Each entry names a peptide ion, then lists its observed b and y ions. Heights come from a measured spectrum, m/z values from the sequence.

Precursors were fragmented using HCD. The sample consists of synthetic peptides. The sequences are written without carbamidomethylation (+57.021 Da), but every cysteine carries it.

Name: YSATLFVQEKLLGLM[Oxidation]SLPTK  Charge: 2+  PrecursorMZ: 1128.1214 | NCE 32
147.113 91 y1
248.160 77 y2
251.103 22 b2
322.140 21 b3
345.213 999 y3
423.187 90 b4
458.297 82 y4
536.271 112 b5
545.329 89 y5
683.340 109 b6
692.365 82 y6
737.421 16 y13^2+
782.408 68 b7
786.955 26 y14^2+
805.449 31 y7
860.489 88 y15^2+
862.470 230 y8
910.467 53 b8
917.031 32 y16^2+
967.555 56 y17^2+
975.554 141 y9
1003.074 17 y18^2+
1039.510 54 b9
1046.590 17 y19^2+
1088.638 152 y10
1167.604 57 b10
1216.733 118 y11
1280.688 142 b11
1345.776 102 y12
1393.773 134 b12
1450.794 28 b13
1473.834 153 y13
1563.878 18 b14
1572.903 115 y14
1719.971 26 y15

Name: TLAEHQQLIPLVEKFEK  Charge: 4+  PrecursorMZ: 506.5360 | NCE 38
147.113 332 y1
215.139 466 b2
276.155 127 y2
286.176 16 b3
340.684 183 y5^2+
390.219 20 y6^2+
404.701 51 b7^2+
423.224 427 y3
446.761 47 y7^2+
461.243 25 b8^2+
495.287 479 y8^2+
551.319 455 y4
680.361 580 y5
779.430 658 y6
808.395 111 b7
874.491 17 b15^2+
892.514 294 y7
921.479 121 b8
989.567 999 y8

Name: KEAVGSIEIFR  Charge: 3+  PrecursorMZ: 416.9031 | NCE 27
161.597 4 y2^2+
175.119 182 y1
218.139 31 y3^2+
258.145 24 b2
322.187 285 y2
329.182 33 b3
339.203 31 y5^2+
411.229 5 y7^2+
428.250 56 b4
435.271 550 y3
485.272 93 b5
564.314 999 y4
572.304 536 b6
677.398 68 y5
685.388 154 b7
764.430 7 y6
814.430 60 b8